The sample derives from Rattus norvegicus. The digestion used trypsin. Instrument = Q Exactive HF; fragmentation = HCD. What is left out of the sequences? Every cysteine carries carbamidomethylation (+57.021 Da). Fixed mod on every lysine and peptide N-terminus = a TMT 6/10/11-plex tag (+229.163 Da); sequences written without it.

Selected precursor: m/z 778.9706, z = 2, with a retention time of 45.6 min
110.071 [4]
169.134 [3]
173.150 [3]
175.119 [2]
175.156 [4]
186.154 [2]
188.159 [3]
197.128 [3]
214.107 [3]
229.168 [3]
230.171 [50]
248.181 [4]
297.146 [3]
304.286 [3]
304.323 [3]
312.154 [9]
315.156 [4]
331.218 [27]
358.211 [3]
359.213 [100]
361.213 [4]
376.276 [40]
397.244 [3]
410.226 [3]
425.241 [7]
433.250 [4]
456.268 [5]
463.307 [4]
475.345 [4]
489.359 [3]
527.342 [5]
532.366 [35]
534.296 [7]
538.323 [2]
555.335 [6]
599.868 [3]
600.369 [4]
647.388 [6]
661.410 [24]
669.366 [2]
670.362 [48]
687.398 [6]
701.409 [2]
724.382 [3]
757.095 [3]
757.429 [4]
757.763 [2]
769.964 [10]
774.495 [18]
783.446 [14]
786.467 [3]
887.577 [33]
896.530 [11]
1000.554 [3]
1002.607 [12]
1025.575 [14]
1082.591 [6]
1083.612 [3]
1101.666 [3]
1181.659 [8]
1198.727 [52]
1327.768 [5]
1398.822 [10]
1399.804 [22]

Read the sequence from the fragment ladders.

From precursor m/z 778.9706 and charge 2+, the neutral mass comes to 1555.927 Da.

y-ion ladder, read starting at the C-terminus, from H2O plus a proton (19.018):
y1 376.276: +357.258 = K(+229.16)
y2 475.345: +99.069 = V
y3 532.366: +57.021 = G
y4 661.410: +129.044 = E
y5 774.495: +113.085 = L/I
y6 887.577: +113.082 = L/I
y7 1002.607: +115.030 = D
y8 1101.666: +99.059 = V
y9 1198.727: +97.061 = P
Step from the final y ion to the whole peptide (MH+): 358.21 = E with the terminal +229.16

b ladder, read from the N-terminal end, beginning with a proton (1.007):
b1 359.213: +358.206 = E with the terminal +229.16
b2 456.268: +97.055 = P
b3 555.335: +99.067 = V
b4 670.362: +115.027 = D
b5 783.446: +113.084 = L/I
b6 896.530: +113.084 = L/I
b7 1025.575: +129.045 = E
b8 1082.591: +57.016 = G
b9 1181.659: +99.068 = V
MH+ - H2O - last b ion: 357.26 = K(+229.16)

The peptide that matches is EPVDIIEGVK, with a calculated mass of 1555.923 Da. These steps cannot tell L from I.

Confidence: 0.99
Labelled peaks: b1 359.21, y9 1198.73, whole tag 230.17, b4 670.36, y1 376.28, y3 532.37, y6 887.58, a1 331.22, y4 661.41, y5 774.50, b7 1025.58, b5 783.45, y7 1002.61, b6 896.53, p-H2O++ 769.96, PVD internal 312.15, b9 1181.66, PVDI internal 425.24, b8 1082.59, b3 555.34, b2 456.27, a3 527.34, y2 475.35, y9++ M+1 600.37, y9++ 599.87, PV internal 197.13, y8 1101.67, PV-CO internal 169.13, PVDII internal 538.32